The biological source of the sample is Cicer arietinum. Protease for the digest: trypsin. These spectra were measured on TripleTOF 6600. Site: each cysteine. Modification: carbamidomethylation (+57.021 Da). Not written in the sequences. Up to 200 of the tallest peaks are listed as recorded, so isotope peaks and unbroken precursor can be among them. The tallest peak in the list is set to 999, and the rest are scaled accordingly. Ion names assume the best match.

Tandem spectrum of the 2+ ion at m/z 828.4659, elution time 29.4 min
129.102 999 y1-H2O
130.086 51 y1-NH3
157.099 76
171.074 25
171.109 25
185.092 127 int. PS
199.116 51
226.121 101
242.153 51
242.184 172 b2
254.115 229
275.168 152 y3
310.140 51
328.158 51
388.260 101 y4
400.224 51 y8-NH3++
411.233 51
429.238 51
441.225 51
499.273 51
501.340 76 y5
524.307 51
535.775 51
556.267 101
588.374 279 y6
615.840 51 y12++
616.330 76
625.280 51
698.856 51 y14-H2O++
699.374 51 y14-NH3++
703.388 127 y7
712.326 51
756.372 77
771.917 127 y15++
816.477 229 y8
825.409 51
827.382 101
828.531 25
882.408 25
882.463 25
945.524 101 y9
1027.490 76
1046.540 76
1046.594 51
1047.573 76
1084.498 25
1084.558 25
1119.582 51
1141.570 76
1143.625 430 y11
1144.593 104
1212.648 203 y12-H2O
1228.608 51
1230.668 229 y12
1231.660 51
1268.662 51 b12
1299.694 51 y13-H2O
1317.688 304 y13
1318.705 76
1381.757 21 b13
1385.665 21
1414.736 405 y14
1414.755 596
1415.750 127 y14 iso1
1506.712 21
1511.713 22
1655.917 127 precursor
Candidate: IKPSSPTELDSLLGAK
Estimated probability: 99%
Elemental formula: C73H126N18O25 | Precursor error: +1.9 ppm | Intensity explained: 61% | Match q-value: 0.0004 | Organism: Cicer arietinum | Observed mass: 1654.917 Da | Residues whose order the peaks leave open: P6-T7, G14-K16